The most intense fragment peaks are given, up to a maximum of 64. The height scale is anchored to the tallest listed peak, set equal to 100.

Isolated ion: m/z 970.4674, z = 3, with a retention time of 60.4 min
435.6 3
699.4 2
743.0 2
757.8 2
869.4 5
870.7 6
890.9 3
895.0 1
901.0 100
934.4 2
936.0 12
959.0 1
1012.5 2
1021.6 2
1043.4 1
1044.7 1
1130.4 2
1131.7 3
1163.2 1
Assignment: [TMT6plex]-DQPDGTSLSPAQSPSQSQPPAAC[Carbamidomethyl]TPR (60%); else other (40%)
Precursor neutral mass: 2908.380 Da
Peak annotations:
* 435.6 = y8 2+
* 869.4 = y8

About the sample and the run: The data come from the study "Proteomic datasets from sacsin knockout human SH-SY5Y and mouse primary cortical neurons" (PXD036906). Sample source (organism): Mus musculus. Enzyme: trypsin. Fragmentation: CID. Fragment m/z values are accurate only to about 0.5.